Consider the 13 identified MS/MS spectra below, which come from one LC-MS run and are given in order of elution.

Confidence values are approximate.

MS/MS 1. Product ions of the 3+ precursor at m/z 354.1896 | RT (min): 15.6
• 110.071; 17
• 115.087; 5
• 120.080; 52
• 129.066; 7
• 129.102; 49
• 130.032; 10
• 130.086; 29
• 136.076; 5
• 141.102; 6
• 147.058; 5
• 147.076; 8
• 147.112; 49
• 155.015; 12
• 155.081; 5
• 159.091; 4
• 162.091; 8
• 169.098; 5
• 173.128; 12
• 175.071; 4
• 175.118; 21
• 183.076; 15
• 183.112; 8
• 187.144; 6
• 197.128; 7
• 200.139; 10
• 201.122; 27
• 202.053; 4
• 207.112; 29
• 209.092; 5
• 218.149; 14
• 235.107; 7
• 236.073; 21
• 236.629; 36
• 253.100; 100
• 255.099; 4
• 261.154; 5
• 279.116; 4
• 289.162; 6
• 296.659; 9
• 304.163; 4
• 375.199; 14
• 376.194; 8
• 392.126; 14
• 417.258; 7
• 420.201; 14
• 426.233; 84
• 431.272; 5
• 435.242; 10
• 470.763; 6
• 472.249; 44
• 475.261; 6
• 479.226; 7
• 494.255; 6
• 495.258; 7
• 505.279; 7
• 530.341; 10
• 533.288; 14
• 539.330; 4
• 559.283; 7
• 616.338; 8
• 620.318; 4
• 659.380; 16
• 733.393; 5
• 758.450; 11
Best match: C[+71.0371]QVELNRK (confidence 90%)
Protein: Large ribosomal subunit protein bL20m (MRPL20, Q9BYC9); Observed mass: 1059.547 Da
Matched peaks: y1 +K (147.112), y3 +NR (417.258), y4 +L (530.341), y5 +E (659.380), y6 +V (758.450), y1-H2O (129.102), y1-NH3 (130.086), y7-NH3^2+ (435.242), a1 (147.058)

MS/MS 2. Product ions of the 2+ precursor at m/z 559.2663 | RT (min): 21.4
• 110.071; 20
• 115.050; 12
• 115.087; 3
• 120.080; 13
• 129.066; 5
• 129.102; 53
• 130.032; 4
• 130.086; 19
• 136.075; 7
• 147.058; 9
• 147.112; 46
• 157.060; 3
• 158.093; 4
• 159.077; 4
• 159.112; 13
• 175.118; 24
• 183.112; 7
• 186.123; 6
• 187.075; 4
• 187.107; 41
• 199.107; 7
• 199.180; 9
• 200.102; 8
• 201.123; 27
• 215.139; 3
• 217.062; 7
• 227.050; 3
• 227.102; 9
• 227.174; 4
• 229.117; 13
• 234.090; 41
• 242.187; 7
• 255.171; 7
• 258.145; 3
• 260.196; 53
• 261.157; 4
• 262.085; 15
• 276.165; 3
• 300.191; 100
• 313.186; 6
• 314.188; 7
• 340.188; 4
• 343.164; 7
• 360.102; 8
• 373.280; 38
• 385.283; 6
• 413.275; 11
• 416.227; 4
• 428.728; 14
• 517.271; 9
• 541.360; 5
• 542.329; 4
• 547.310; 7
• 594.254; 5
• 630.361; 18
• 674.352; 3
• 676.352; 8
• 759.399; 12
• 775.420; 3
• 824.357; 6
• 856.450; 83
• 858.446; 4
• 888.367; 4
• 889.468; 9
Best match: SC[+71.0371]PELTSGPR (confidence 90%)
Protein: Chromatin assembly factor 1 subunit A (CHAF1A, Q13111); Observed mass: 1116.518 Da
Matched peaks: y1 +R (175.118), y4 +SGP (416.227), y5 +T (517.271), y6 +L (630.361), y7 +E (759.399), y8 +P (856.450), y8^2+ (428.728), b2 +SC[+71.0371] (262.085), y1-NH3 (158.093), a2 (234.090), int PEL (340.188)

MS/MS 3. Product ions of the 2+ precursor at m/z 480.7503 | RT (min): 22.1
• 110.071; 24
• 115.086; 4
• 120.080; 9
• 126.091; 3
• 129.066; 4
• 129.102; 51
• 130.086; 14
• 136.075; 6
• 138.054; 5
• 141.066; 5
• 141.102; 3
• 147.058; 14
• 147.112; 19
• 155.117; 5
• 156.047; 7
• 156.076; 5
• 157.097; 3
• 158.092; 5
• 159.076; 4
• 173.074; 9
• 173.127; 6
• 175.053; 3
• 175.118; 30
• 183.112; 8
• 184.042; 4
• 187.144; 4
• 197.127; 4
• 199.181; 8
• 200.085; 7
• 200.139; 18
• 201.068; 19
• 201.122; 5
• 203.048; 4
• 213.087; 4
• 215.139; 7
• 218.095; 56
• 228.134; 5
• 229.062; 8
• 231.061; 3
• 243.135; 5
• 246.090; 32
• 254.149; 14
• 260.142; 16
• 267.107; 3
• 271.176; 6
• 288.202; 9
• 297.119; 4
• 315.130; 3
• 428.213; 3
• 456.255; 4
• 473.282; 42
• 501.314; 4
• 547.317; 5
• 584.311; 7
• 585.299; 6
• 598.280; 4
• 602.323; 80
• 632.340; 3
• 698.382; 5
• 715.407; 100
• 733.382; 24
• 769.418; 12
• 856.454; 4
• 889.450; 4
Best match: AC[+71.0371]IEGQLR (confidence 90%)
Protein: Tonsoku-like protein (TONSL, Q96HA7); Observed mass: 959.486 Da
Matched peaks: y1 +R (175.118), y2 +L (288.202), y4 +GQ (473.282), y5 +E (602.323), y6 +I (715.407), y7 +C[+71.0371] (889.450), b2 +AC[+71.0371] (246.090), y1-NH3 (158.092), y2-NH3 (271.176), y4-NH3 (456.255), y5-H2O (584.311), y5-NH3 (585.299), y6-NH3 (698.382), a2 (218.095), int IE-CO (215.139), int IE (243.135), int EGQ-H2O (297.119), int EGQ (315.130), int IEGQ (428.213)

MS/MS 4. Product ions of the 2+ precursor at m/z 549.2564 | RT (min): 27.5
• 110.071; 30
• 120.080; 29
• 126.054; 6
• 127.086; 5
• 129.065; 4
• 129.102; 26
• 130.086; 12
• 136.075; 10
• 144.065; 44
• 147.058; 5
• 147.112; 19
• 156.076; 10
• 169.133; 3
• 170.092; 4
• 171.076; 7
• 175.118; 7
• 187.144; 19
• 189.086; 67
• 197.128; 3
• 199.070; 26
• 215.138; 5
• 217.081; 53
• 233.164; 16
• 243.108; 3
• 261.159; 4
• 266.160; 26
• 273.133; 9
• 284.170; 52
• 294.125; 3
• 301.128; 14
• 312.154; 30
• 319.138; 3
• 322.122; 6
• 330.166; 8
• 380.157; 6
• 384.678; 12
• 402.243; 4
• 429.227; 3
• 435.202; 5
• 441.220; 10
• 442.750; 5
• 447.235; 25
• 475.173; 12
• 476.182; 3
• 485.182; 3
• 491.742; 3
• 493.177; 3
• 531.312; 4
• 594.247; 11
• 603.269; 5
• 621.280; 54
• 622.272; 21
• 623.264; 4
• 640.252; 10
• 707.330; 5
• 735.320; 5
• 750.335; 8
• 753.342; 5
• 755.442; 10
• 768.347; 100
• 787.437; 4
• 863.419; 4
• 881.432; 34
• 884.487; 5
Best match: DTLFC[+71.0371]YHK (confidence 90%)
Protein: RNA cytidine acetyltransferase (NAT10, Q9H0A0); Observed mass: 1096.498 Da
Matched peaks: y1 +K (147.112), y2 +H (284.170), y3 +Y (447.235), y4 +C[+71.0371] (621.280), y5 +F (768.347), y5^2+ (384.678), y6 +L (881.432), y6^2+ (441.220), y7^2+ +T (491.742), b2 +DT (217.081), b3 +L (330.166), y1-H2O (129.102), y1-NH3 (130.086), y2-H2O (266.160), y4-H2O (603.269), b2-H2O (199.070), b3-H2O (312.154), a2 (189.086), int TL-CO (187.144), int TL-H2O (197.128), int TL (215.138), int LF-CO (233.164), int LF (261.159), int YH-CO (273.133), int FC[+71.0371]-CO (294.125), int YH (301.128), int FC[+71.0371] (322.122), int LFC[+71.0371] (435.202), int C[+71.0371]YH (475.173), int FC[+71.0371]Y (485.182), H immonium (110.071), F immonium (120.080), Y immonium (136.075)

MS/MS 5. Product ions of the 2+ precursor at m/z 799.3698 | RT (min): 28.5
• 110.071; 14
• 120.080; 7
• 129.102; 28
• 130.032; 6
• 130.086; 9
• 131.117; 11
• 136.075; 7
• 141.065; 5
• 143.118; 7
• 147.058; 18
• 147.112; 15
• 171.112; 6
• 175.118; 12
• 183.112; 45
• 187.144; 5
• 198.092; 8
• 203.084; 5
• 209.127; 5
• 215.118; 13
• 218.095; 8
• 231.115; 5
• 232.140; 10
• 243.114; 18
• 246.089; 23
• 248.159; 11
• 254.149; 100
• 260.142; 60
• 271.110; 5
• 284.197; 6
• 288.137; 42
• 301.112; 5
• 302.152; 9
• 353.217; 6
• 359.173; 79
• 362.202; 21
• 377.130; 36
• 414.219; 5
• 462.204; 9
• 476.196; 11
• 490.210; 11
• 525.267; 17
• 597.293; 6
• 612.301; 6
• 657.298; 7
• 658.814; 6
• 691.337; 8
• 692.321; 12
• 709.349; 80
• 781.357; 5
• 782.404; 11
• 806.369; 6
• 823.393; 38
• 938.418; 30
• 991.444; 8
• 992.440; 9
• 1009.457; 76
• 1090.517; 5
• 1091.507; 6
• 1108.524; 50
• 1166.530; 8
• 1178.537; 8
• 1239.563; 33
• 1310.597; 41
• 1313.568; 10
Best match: LC[+71.0371]AMVADNPSYNTK (confidence 90%)
Protein: DNA ligase 3 (LIG3, P49916); Observed mass: 1596.725 Da
Matched peaks: y1 +K (147.112), y2 +T (248.159), y3 +N (362.202), y4 +Y (525.267), y5 +S (612.301), y6 +P (709.349), y7 +N (823.393), y8 +D (938.418), y9 +A (1009.457), y10 +V (1108.524), y11 +M (1239.563), y12 +A (1310.597), b2 +LC[+71.0371] (288.137), b3 +A (359.173), b4 +M (490.210), y1-H2O (129.102), y1-NH3 (130.086), y6-H2O (691.337), y6-NH3 (692.321), y7-NH3 (806.369), y9-H2O (991.444), y10-H2O (1090.517), a2 (260.142), int VA-CO (143.118), int VA (171.112), int AM (203.084), int C[+71.0371]A-CO (218.095), int MV (231.115), int C[+71.0371]A (246.089), int ADN (301.112), int AMV (302.152), int C[+71.0371]AM (377.130), int C[+71.0371]AMV (476.196), Y immonium (136.075), y9-H2O isotope (992.440)

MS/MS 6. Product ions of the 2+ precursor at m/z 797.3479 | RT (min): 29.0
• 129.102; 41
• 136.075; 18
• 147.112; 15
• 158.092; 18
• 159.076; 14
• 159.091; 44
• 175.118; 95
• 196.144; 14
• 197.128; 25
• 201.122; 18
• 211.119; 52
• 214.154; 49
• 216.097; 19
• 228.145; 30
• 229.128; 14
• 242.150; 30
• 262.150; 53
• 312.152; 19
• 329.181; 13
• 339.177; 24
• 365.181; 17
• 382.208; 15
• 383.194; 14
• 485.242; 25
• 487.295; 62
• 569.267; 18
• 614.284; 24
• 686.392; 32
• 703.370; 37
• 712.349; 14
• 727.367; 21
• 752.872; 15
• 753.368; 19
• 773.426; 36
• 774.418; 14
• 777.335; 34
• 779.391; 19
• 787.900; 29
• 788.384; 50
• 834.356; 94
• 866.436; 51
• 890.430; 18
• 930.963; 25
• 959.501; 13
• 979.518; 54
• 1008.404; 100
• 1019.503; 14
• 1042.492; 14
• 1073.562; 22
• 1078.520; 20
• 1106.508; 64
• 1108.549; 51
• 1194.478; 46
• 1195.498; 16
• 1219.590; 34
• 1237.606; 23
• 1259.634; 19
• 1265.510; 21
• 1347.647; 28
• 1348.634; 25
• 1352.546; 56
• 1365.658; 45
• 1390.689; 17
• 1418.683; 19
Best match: QLSAWC[+71.0371]GPSSEDSR (confidence 90%)
Protein: Ribonucleases P/MRP protein subunit POP1 (POP1, Q99575); Observed mass: 1592.681 Da
Matched peaks: y1 +R (175.118), y2 +S (262.150), y7 (777.335), y8 +G (834.356), y9 +C[+71.0371] (1008.404), y10 +W (1194.478), y11 +A (1265.510), y12 +S (1352.546), b2 +QL (242.150), b3 +S (329.181), y1-NH3 (158.092), b3-NH3 (312.152), b4-H2O (382.208), b4-NH3 (383.194), b5-NH3 (569.267), a2 (214.154), W immonium (159.091)
Likely interfering peptide: ARQEELYSELQAR, 2+, precursor 796.90. Ions: b2 (228.145), b4 (485.242), y4 (487.295), b5 (614.284), y6 (703.370), b6 (727.367), y7 (866.436), b7 (890.430), y8 (979.518), b9 (1106.508), b10 (1219.590), y10 (1237.606), b11 (1347.647), y11 (1365.658), b12 (1418.683)

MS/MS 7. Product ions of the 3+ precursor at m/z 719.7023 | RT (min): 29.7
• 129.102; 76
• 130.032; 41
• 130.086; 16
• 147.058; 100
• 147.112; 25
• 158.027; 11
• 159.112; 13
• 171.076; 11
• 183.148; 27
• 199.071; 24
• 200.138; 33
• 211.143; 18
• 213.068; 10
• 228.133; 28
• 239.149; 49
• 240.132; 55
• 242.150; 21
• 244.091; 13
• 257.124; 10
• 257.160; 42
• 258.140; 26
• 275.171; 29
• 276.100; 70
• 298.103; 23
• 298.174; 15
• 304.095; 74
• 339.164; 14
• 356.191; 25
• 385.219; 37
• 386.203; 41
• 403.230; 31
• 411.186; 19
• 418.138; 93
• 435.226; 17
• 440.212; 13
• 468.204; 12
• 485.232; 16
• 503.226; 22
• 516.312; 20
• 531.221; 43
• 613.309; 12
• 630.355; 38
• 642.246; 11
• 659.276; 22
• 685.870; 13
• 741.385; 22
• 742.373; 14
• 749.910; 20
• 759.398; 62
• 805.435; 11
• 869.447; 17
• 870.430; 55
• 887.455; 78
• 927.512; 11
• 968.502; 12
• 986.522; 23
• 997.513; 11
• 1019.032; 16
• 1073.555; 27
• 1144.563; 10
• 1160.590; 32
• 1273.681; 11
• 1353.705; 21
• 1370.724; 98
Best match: C[+71.0371]ENIQKPLSSVQENIQQK (confidence 90%)
Protein: Kinesin-like protein KIF11 (KIF11, P52732); Observed mass: 2156.085 Da
Matched peaks: y1 +K (147.112), y2 +Q (275.171), y3 +Q (403.230), y4 +I (516.312), y5 +N (630.355), y6 +E (759.398), y7 +Q (887.455), y8 +V (986.522), y9 +S (1073.555), y10 +S (1160.590), y11 +L (1273.681), y12 +P (1370.724), y12^2+ (685.870), y13^2+ +K (749.910), y16^2+ +NIQ (927.512), b2 +C[+71.0371]E (304.095), b3 +N (418.138), b4 +I (531.221), b5 +Q (659.276), b8 +KPL (997.513), y1-H2O (129.102), y1-NH3 (130.086), y2-H2O (257.160), y3-H2O (385.219), y3-NH3 (386.203), y6-H2O (741.385), y6-NH3 (742.373), y7-H2O (869.447), y7-NH3 (870.430), y7-H2O^2+ (435.226), y12-NH3 (1353.705), y14-NH3^2+ (805.435), a1 (147.058), a2 (276.100), a4 (503.226), int PL-CO (183.148), int NI-CO (200.138), int PL (211.143), int NI (228.133), int IQ (242.150), int EN (244.091), int QQ (257.124), int PLS (298.174), int NIQ (356.191), int ENIQ (485.232)

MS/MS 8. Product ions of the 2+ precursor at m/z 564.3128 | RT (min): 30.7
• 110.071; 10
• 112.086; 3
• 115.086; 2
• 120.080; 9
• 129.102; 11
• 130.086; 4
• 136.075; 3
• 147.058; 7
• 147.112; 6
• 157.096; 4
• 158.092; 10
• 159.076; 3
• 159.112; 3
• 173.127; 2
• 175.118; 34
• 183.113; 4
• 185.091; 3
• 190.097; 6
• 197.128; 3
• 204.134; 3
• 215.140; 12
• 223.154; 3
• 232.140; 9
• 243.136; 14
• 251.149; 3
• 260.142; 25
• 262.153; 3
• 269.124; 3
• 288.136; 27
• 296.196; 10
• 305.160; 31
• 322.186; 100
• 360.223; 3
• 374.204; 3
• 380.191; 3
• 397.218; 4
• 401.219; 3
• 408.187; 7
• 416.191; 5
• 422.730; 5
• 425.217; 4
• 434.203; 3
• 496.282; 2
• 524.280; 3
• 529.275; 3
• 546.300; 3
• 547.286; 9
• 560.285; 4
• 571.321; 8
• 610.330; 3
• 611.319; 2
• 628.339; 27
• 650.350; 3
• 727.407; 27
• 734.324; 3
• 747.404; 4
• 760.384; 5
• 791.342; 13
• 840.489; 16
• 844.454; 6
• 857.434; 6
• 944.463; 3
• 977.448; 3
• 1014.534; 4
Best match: IC[+71.0371]IVGPNGVGK (confidence 90%)
Protein: ATP-binding cassette sub-family F member 1 (ABCF1, Q8NE71); Observed mass: 1126.611 Da
Matched peaks: y1 +K (147.112), y2 +G (204.134), y4 +GV (360.223), y6 +PN (571.321), y7 +G (628.339), y8 +V (727.407), y9 +I (840.489), y10 +C[+71.0371] (1014.534), b2 +IC[+71.0371] (288.136), b3 +I (401.219), y1-H2O (129.102), y1-NH3 (130.086), a2 (260.142), int GPN (269.124)

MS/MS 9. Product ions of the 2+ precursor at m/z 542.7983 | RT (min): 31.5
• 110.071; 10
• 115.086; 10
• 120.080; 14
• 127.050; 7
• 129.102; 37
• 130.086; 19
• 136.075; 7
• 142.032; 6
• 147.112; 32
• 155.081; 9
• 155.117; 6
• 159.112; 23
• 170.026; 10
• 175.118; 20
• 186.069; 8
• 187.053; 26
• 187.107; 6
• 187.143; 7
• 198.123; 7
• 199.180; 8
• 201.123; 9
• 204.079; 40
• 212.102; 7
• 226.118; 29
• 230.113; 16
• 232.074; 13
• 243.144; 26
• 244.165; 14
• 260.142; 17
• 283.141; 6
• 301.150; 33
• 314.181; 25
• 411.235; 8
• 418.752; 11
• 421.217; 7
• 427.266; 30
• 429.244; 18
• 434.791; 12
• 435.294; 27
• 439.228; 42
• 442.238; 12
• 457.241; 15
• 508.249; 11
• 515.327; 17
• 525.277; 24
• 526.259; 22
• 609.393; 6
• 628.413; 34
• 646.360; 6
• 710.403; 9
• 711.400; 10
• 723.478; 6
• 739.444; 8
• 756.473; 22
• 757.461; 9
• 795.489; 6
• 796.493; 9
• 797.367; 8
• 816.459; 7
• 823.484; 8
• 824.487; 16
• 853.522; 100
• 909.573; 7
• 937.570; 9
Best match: GC[+71.0371]PQLQVLR (confidence 90%)
Protein: F-box/LRR-repeat protein 6 (FBXL6, Q8N531); Observed mass: 1083.582 Da
Matched peaks: y1 +R (175.118), y4 +QVL (515.327), y5 +L (628.413), y6 +Q (756.473), y7 +P (853.522), y7^2+ (427.266), b2 +GC[+71.0371] (232.074), y6-NH3 (739.444), y7-NH3^2+ (418.752), a2 (204.079)

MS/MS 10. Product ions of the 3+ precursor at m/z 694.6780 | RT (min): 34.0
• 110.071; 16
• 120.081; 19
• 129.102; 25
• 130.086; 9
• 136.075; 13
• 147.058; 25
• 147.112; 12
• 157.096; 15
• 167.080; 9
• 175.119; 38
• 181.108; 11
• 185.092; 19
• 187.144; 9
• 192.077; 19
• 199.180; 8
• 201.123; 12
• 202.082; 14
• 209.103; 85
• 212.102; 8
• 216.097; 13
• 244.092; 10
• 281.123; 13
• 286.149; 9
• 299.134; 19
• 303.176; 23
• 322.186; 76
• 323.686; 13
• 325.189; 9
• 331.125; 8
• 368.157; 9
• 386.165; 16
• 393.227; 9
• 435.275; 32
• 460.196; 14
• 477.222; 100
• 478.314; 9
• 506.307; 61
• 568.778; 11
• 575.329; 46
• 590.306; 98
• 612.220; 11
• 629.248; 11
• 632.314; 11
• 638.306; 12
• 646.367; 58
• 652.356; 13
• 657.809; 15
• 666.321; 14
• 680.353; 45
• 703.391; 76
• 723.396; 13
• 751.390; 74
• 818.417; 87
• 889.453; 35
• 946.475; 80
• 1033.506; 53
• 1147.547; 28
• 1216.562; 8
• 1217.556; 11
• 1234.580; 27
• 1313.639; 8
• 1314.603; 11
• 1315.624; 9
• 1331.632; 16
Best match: AHILAC[+71.0371]APSNSGADLLC[+71.0371]QR (confidence 90%)
Protein: Helicase MOV-10 (MOV10, Q9HCE1); Observed mass: 2081.012 Da
Matched peaks: y1 +R (175.119), y2 +Q (303.176), y3 +C[+71.0371] (477.222), y4 +L (590.306), y5 +L (703.391), y6 +D (818.417), y7 +A (889.453), y8 +G (946.475), y9 +S (1033.506), y10 +N (1147.547), y11 +S (1234.580), y12 +P (1331.632), y12^2+ (666.321), b2 +AH (209.103), b3 +I (322.186), b4 +L (435.275), b5 +A (506.307), b6 +C[+71.0371] (680.353), b7 +A (751.390), b11^2+ (568.778), y2-NH3 (286.149), y3-NH3 (460.196), y11-H2O (1216.562), y11-NH3 (1217.556), y12-NH3 (1314.603), y12-NH3^2+ (657.809), a2 (181.108), a5 (478.314), a6 (652.356), a7 (723.396), int PS-CO (157.096), int PS-H2O (167.080), int PS (185.092), int SN (202.082), int SGA (216.097), int GAD (244.092), int PSN-H2O (281.123), int PSN (299.134), int SGAD (331.125), int PSNS (386.165), H immonium (110.071)

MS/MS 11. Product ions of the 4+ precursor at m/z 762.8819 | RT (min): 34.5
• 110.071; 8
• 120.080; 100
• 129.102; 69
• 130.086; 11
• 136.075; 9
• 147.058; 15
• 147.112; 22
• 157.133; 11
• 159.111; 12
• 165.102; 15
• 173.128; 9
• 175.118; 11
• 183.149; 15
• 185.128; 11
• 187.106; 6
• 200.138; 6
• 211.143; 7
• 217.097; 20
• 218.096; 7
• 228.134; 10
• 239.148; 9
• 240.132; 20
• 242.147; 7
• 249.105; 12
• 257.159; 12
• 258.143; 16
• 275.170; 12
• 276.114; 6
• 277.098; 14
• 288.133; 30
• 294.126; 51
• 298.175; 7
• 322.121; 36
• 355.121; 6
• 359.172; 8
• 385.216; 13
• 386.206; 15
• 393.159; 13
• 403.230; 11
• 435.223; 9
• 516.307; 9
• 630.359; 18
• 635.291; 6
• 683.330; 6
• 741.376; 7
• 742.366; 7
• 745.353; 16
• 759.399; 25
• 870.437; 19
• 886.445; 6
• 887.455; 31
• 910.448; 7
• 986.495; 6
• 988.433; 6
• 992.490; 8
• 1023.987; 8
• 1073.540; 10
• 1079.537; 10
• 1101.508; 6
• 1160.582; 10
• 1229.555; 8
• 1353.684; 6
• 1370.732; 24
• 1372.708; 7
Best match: FC[+71.0371]ALEEKC[+71.0371]ENIQKPLSSVQENIQQK (confidence 90%)
Protein: Kinesin-like protein KIF11 (KIF11, P52732); Observed mass: 3047.498 Da
Matched peaks: y1 +K (147.112), y2 +Q (275.170), y3 +Q (403.230), y4 +I (516.307), y5 +N (630.359), y6 +E (759.399), y7 +Q (887.455), y9 +SV (1073.540), y10 +S (1160.582), y12 +PL (1370.732), b2 +FC[+71.0371] (322.121), b3 +A (393.159), b5 +LE (635.291), y1-H2O (129.102), y1-NH3 (130.086), y2-H2O (257.159), y2-NH3 (258.143), y3-H2O (385.216), y3-NH3 (386.206), y6-H2O (741.376), y6-NH3 (742.366), y7-NH3 (870.437), y7-H2O^2+ (435.223), y12-NH3 (1353.684), a2 (294.126), int AL-CO (157.133), int SV-CO (159.111), int PL-CO (183.149), int AL (185.128), int SV (187.106), int NI-CO (200.138), int PL (211.143), int NI (228.134), int IQ (242.147), int PLS (298.175), int C[+71.0371]AL (359.172), F immonium (120.080)

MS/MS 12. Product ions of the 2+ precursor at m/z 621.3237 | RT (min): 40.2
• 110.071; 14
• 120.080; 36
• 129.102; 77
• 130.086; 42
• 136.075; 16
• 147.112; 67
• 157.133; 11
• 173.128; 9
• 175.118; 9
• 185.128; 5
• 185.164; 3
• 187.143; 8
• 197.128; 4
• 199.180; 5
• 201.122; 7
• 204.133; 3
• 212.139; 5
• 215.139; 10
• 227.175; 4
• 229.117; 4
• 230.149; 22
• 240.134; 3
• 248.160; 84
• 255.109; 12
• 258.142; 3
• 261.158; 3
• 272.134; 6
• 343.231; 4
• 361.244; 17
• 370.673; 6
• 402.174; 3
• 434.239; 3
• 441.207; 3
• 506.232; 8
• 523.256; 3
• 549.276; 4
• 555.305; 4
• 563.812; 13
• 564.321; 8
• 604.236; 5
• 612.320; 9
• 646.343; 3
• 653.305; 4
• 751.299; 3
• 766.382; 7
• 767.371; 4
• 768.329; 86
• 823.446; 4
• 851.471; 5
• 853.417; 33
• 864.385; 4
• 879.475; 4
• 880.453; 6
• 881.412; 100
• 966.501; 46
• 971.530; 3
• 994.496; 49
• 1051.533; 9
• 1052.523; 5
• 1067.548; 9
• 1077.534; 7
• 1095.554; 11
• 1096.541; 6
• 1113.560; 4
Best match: DRFSDFLLTK (confidence 90%)
Chemical formula: C57H88N14O17; Protein: 3'-5' RNA helicase YTHDC2 (YTHDC2, Q9H6S0); Observed mass: 1240.633 Da
Matched peaks: y1 +K (147.112), y2 +T (248.160), y3 +L (361.244), y7 (823.446), y9^2+ +RF (563.812), b2 +DR (272.134), b4 +FS (506.232), b6 +DF (768.329), b7 +L (881.412), b7^2+ (441.207), b8 +L (994.496), b9 +T (1095.554), y1-H2O (129.102), y1-NH3 (130.086), y2-H2O (230.149), y3-H2O (343.231), y9-NH3^2+ (555.305), b2-NH3 (255.109), b3-NH3 (402.174), b5-NH3 (604.236), b6-NH3 (751.299), b7-NH3 (864.385), b9-H2O (1077.534), a7 (853.417), a8 (966.501), a9 (1067.548), prec-H2O^2+ (612.320), int LT-CO (187.143), int LT-H2O (197.128), int LL-CO (199.180), int LT (215.139), int LL (227.175), int FL (261.158), F immonium (120.080)

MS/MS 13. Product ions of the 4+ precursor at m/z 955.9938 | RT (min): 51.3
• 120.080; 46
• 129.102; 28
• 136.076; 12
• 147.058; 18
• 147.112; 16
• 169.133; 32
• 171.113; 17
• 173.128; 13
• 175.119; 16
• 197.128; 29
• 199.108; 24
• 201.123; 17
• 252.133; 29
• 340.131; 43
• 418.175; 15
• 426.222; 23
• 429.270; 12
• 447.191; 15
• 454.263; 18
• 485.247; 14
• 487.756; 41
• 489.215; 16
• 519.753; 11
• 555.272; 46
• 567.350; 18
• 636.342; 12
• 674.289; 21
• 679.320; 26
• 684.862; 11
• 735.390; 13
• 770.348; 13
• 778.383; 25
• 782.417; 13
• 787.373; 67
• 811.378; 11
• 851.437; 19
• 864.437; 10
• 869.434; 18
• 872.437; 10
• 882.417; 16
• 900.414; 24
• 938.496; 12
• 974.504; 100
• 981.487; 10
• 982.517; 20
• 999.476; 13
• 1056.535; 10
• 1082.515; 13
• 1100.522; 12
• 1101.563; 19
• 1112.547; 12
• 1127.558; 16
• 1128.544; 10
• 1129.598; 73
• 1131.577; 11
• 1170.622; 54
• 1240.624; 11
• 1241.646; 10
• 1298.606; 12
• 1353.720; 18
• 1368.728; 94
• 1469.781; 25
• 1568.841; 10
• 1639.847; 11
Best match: AM[+15.9949]QAAGQIPATALLPTM[+15.9949]TPDGLAVTPTPVPVVGSQMTR (confidence 90%)
Chemical formula: C165H278N44O53S3; Protein: Splicing factor U2AF 65 kDa subunit (U2AF2, P26368); Observed mass: 3819.946 Da
Matched peaks: y1 +R (175.119), y6 (679.320), y7 +V (778.383), y9 +PV (974.504), y9^2+ (487.756), y11 +PV (1170.622), y12^2+ +T (636.342), y13 +P (1368.728), y13^2+ (684.862), y14 +T (1469.781), y14^2+ (735.390), y15 +V (1568.841), b4 (418.175), b5 +A (489.215), b7 +GQ (674.289), b8 +I (787.373), b12 (1127.558), b13 +L (1240.624), b14 +L (1353.720), b8-NH3 (770.348), int PV-CO (169.133), int GL (171.113), int VT-CO (173.128), int PV (197.128), int PT (199.108), int VT (201.123), int PTM[+15.9949]T (447.191), int PATAL (454.263), int PATALL (567.350)

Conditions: The sample was obtained from Homo sapiens. The study looks for interaction partners that may mediate oncogenesis driven by the FGFR3-TACC3 fusion in lung cancer. FLAG immunoprecipitates from A549 cells expressing FGFR3 or one of two FGFR3-TACC3 fusion variants (FTS, FTL) were analysed by label-free quantitative proteomics. RIPA lysis, anti-FLAG M2 bead immunoprecipitation, FASP trypsin digestion; nanoLC (C18, 60 min gradient) on Orbitrap Exploris 480 with FAIMS (-40/-60 V), DDA HCD, label-free. The sample: strain: A549; material: cell lysate immunoprecipitate; genotype: FGFR3 overexpression; extract: anti-FLAG immunoprecipitation. Protein cleavage by trypsin. Note that the data were acquired on Orbitrap Exploris 480 with HCD fragmentation.